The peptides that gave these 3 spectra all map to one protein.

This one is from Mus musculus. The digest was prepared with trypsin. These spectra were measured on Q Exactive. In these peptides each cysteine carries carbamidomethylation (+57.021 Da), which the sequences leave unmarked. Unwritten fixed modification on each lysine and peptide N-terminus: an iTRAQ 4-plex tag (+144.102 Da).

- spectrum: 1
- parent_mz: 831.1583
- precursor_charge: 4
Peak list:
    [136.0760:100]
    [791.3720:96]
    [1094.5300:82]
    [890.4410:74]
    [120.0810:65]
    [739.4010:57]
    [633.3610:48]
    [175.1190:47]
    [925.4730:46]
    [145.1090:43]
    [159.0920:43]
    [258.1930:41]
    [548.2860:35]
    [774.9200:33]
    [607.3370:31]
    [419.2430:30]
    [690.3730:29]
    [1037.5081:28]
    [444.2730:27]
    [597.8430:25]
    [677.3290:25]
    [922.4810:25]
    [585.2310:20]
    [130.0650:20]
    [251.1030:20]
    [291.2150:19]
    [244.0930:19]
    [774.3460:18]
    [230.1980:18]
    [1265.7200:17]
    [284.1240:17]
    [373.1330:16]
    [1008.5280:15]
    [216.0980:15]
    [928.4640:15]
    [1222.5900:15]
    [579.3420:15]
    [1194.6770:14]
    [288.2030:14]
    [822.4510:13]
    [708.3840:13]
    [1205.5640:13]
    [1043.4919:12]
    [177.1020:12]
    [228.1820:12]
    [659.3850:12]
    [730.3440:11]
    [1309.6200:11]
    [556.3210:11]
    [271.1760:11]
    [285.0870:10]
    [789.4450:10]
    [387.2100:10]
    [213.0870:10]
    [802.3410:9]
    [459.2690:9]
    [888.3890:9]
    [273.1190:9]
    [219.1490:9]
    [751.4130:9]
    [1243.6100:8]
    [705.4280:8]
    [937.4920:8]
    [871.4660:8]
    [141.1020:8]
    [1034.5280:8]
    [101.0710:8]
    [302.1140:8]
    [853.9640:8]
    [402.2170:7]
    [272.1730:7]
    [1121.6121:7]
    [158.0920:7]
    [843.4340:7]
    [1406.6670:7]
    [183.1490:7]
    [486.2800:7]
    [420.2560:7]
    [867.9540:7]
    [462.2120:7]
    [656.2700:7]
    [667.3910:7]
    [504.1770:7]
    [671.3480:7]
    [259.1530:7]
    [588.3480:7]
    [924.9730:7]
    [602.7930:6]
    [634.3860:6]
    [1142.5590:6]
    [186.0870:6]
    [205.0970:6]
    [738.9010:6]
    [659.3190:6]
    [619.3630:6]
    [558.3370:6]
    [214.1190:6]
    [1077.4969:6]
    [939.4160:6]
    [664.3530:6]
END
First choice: LWYTVDKAPDAWDYSQGFVNEEMIR
Chance of being right: 0.99
Assigned peaks: 175.1190 y1; 288.2030 y2; 419.2430 y3; 548.2860 y4; 677.3290 y5; 791.3720 y6; 890.4410 y7; 1037.5081 y8; 1094.5300 y9; 1222.5900 y10; 1309.6200 y11; 258.1930 b1; 444.2730 b2; 607.3370 b3; 708.3840 b4; 922.4810 b6; 1194.6770 b7; 597.8430 b7++; 1265.7200 b8; 633.3610 b8++; 739.4010 b10++; 774.9200 b11++; 867.9540 b12++; 925.4730 b13++; 158.0920 y1-NH3; 271.1760 y2-NH3; 402.2170 y3-NH3; 659.3190 y5-H2O; 774.3460 y6-NH3; 1077.4969 y9-NH3; 1205.5640 y10-NH3; 602.7930 y10-H2O++; 690.3730 b4-H2O; 789.4450 b5-H2O; 230.1980 a1; 579.3420 a3; 177.1020 internal GF-CO; 186.0870 internal QG; 205.0970 internal GF; 213.0870 internal PD; 214.1190 internal VN; 216.0980 internal SQ; 244.0930 internal NE; 251.1030 internal YS; 273.1190 internal SQG; 284.1240 internal APD; 302.1140 internal WD; 373.1330 internal NEE; 459.2690 internal DKA; 504.1770 internal NEEM; 556.3210 internal DKAP; 558.3370 internal VDKA; 585.2310 internal PDAWD; 588.3480 internal TVDK; 101.0710 immonium Q; 120.0810 immonium F; 136.0760 immonium Y; 159.0920 immonium W; 145.1090 whole tag

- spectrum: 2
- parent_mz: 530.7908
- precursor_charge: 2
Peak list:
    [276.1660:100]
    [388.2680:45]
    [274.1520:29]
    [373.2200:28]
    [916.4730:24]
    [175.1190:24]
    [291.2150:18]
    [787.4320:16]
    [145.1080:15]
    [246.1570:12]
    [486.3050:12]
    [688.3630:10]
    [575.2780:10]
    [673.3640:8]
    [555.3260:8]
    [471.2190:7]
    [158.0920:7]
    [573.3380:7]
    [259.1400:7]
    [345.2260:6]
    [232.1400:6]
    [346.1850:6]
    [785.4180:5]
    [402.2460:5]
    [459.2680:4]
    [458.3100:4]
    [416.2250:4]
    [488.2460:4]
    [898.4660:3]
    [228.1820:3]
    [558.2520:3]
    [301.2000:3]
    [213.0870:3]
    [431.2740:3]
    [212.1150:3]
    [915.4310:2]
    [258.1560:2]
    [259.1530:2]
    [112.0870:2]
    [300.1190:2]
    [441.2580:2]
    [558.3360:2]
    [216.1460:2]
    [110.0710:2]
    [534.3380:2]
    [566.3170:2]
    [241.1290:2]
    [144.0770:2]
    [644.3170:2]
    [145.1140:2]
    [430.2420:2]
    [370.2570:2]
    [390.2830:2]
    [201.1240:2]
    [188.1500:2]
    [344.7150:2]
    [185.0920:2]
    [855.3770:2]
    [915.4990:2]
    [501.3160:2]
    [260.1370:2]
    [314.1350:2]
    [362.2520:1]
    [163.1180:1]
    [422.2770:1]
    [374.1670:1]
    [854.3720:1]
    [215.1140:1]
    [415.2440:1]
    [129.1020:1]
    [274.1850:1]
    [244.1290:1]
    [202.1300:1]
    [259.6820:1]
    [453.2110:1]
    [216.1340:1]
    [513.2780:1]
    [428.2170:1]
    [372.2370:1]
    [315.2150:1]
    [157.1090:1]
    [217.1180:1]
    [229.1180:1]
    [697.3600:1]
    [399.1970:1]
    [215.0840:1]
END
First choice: EVISPDTR
Chance of being right: 0.99
Assigned peaks: 175.1190 y1; 276.1660 y2; 488.2460 y4; 575.2780 y5; 688.3630 y6; 787.4320 y7; 274.1520 b1; 373.2200 b2; 486.3050 b3; 573.3380 b4; 785.4180 b6; 157.1090 y1-H2O; 158.0920 y1-NH3; 258.1560 y2-H2O; 259.1400 y2-NH3; 374.1670 y3-NH3; 471.2190 y4-NH3; 558.2520 y5-NH3; 555.3260 b4-H2O; 246.1570 a1; 345.2260 a2; 458.3100 a3; 185.0920 internal SP; 201.1240 internal IS; 213.0870 internal PD; 300.1190 internal SPD; 314.1350 internal PDT; 112.0870 immonium R-NH3; 145.1080 whole tag

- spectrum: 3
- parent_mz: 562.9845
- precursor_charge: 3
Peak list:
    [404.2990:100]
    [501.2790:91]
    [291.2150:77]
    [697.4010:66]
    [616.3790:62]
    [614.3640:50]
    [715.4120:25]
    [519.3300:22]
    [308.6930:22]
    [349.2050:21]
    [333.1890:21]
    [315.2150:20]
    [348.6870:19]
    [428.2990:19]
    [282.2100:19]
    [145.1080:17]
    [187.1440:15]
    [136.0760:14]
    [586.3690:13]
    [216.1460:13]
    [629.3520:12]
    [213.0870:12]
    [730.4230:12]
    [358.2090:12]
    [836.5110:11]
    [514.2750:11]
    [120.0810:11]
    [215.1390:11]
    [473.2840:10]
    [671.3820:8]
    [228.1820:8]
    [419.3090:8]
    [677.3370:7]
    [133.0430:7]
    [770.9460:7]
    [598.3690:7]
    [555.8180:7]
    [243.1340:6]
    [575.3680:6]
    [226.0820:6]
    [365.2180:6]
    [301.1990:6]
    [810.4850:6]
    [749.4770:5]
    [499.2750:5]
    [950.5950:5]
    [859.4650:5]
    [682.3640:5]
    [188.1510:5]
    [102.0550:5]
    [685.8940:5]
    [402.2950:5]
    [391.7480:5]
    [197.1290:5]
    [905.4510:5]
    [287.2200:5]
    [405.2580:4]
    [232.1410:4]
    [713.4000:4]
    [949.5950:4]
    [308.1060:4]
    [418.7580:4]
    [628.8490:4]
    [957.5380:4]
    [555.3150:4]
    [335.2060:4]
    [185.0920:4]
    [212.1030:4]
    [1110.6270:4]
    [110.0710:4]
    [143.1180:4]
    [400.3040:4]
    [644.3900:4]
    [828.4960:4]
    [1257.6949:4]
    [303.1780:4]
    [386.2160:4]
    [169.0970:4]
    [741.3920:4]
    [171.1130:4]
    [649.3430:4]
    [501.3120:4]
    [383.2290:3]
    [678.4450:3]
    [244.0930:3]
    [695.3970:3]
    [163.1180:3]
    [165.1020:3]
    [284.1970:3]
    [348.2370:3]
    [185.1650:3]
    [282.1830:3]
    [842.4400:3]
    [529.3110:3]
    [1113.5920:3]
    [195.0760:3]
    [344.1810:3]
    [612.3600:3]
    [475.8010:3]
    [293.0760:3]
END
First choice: STPAITLENPDIK
Chance of being right: 0.90
Assigned peaks: 291.2150 y1; 404.2990 y2; 519.3300 y3; 616.3790 y4; 308.6930 y4++; 730.4230 y5; 859.4650 y6; 232.1410 b1; 333.1890 b2; 501.2790 b4; 614.3640 b5; 715.4120 b6; 828.4960 b7; 957.5380 b8; 501.3120 y3-H2O; 598.3690 y4-H2O; 713.4000 y5-NH3; 842.4400 y6-NH3; 697.4010 b6-H2O; 810.4850 b7-H2O; 473.2840 a4; 586.3690 a5; 169.0970 internal PA; 185.0920 internal PD-CO; 187.1440 internal IT-CO; 197.1290 internal IT-H2O; 212.1030 internal NP; 213.0870 internal PD; 215.1390 internal IT; 226.0820 internal EN-H2O; 243.1340 internal LE; 244.0930 internal EN; 282.1830 internal PAI; 344.1810 internal TLE; 383.2290 internal TPAI; 102.0550 immonium E; 145.1080 whole tag

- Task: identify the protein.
  NADH-cytochrome b5 reductase 3 (Cyb5r3, Q9DCN2).

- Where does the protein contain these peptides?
  STPAITLENPDIK (30-42), EVISPDTR (51-58), LWYTVDKAPDAWDYSQGFVNEEMIR (235-259).

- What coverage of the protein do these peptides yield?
  The peptides include 46 of the 301 residues of the protein (15%).